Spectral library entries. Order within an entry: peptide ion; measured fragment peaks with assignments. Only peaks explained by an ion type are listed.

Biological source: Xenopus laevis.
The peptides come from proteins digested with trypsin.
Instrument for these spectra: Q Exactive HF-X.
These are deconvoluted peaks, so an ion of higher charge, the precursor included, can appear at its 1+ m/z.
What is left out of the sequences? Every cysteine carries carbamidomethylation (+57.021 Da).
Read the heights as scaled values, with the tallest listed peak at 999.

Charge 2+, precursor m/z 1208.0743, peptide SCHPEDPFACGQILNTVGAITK
(110.072, 419) [immonium H]
(129.102, 168) [y1-H2O]
(147.113, 79) [y1]
(248.161, 305) [y2]
(329.183, 44) [int(LNT)]
(342.129, 118) [int(PED)]
(343.194, 34) [int(GAIT)]
(361.244, 156) [y3]
(367.118, 103) [b3-H2O]
(385.129, 832) [b3]
(432.281, 48) [y4]
(479.188, 129) [int(HPED)]
(489.303, 568) [y5]
(588.371, 125) [y6]
(611.222, 120) [b5]
(661.278, 43) [int(PFACGQ)]
(689.419, 141) [y7]
(693.762, 63) [b12++]
(726.250, 999) [b6]
(750.302, 65) [b13++]
(803.463, 217) [y8]
(905.395, 71) [b16-H2O++]
(905.886, 111) [b16-NH3++]
(914.395, 66) [b16++]
(916.544, 159) [y9]
(970.370, 138) [b8]
(1029.627, 48) [y10]
(1041.403, 84) [b9]
(1199.564, 110) [precursor-NH3++]
(1201.441, 80) [b10]
(1214.707, 186) [y12]
(1374.740, 114) [y13]
(1386.520, 169) [b12]
(1445.775, 115) [y14]
(1499.607, 132) [b13]
(1612.694, 151) [b14]
(1689.901, 839) [y16]
(1804.915, 96) [y17]
(2031.021, 675) [y19]
(2168.076, 319) [y20]
Chance of being right: 0.99

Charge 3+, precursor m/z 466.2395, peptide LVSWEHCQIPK
(101.071, 183) [immonium Q]
(101.108, 44) [immonium K]
(102.055, 182) [immonium E]
(110.072, 192) [immonium H]
(129.102, 999) [y1-H2O]
(130.086, 169) [y1-NH3]
(147.113, 374) [y1]
(159.092, 139) [immonium W]
(185.165, 764) [a2]
(213.159, 117) [b2]
(226.155, 190) [y2-H2O]
(244.165, 816) [y2]
(357.249, 37) [y3]
(402.179, 41) [int(CQI)]
(426.155, 58) [int(HCQ)]
(456.223, 35) [y7++]
(539.237, 108) [int(HCQI)]
(540.223, 67) [int(SWEH)]
(555.198, 39) [int(EHCQ)]
(645.339, 93) [y5]
(782.397, 240) [y6]
(911.439, 138) [y7]
(1040.464, 65) [b8]
(1097.516, 54) [y8]
(1184.549, 315) [y9]
Chance of being right: 0.99

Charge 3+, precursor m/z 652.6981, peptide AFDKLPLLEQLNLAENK
(101.071, 277) [immonium Q]
(102.055, 999) [immonium E]
(120.081, 888) [immonium F]
(129.102, 551) [y1-H2O]
(147.113, 113) [y1]
(191.118, 581) [a2]
(219.113, 205) [b2]
(244.129, 273) [y2-NH3]
(261.156, 469) [y2]
(324.229, 131) [int(LPL)]
(336.689, 135) [b6++]
(357.213, 102) [int(DKL)]
(372.188, 226) [y3-H2O]
(390.198, 183) [y3]
(453.271, 88) [int(PLLE)]
(461.235, 662) [y4]
(557.308, 146) [b5-H2O]
(574.320, 232) [y5]
(575.320, 661) [b5]
(581.331, 98) [int(PLLEQ)]
(671.338, 86) [y6-NH3]
(672.373, 155) [b6]
(688.361, 806) [y6]
(785.456, 968) [b7]
(801.445, 551) [y7]
(898.540, 464) [b8]
(912.482, 145) [y8-NH3]
(929.503, 285) [y8]
(1027.581, 165) [b9]
(1058.547, 96) [y9]
(1155.639, 177) [b10]
(1381.767, 101) [y12]
Chance of being right: 0.99

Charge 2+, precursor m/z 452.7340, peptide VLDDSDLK
(129.102, 373) [y1-H2O]
(130.086, 158) [y1-NH3]
(147.113, 360) [y1]
(185.165, 950) [a2]
(213.160, 159) [b2]
(242.186, 59) [y2-H2O]
(260.197, 480) [y2]
(375.222, 80) [y3]
(462.255, 266) [y4]
(577.282, 178) [y5]
(692.308, 999) [y6]
(805.392, 605) [y7]
Chance of being right: 0.99